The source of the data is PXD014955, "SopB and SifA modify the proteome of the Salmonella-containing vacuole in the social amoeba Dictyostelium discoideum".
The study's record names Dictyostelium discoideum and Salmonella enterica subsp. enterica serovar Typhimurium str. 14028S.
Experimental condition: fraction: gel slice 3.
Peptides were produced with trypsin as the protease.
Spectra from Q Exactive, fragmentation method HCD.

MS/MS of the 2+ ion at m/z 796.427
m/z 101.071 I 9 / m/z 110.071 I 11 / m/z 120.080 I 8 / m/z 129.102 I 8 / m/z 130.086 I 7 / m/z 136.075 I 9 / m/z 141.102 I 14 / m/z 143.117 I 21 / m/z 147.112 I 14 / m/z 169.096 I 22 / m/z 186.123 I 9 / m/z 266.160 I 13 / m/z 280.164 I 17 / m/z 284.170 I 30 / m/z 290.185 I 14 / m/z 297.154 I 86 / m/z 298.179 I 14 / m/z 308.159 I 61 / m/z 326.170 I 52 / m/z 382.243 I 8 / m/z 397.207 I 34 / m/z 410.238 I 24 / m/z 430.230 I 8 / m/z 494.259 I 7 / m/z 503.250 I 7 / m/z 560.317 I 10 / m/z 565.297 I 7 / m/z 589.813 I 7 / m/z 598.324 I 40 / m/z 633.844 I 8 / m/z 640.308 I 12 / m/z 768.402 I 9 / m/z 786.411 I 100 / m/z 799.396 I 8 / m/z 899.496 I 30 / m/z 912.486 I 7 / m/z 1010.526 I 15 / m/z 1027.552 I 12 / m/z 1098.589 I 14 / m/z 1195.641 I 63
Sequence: [Gln->pyro-Glu]-QTIAPAQLPEYIHK
Estimated probability: 0.99
PTMs: cyclisation to pyroglutamate on the N-terminus
Elemental formula: C74H114N18O21
Organism: Dictyostelium discoideum
Observed mass: 1590.839 Da
Order taken from the database: Q1-I3, P9-E10, Y11-I12
Peak annotations: imm Q (101.071) | imm H (110.071) | y1-H2O (129.102) | y1-NH3 (130.086) | imm Y (136.075) | int. AP-CO (141.102) | y1 (147.112) | int. AP (169.096) | y2-H2O (266.160) | y2 (284.170) | int. PAQ (297.154) | b3-H2O (308.159) | b3 (326.170) | b4 (397.207) | int. PAQL (410.238) | b5 (494.259) | int. LPEY (503.250) | y4 (560.317) | b6 (565.297) | y10-NH3++ (589.813) | y10++ (598.324) | y11++ (633.844) | int. PEYIH (640.308) | y6-H2O (768.402) | y6 (786.411) | y7 (899.496) | y8-NH3 (1010.526) | y8 (1027.552) | y9 (1098.589) | y10 (1195.641)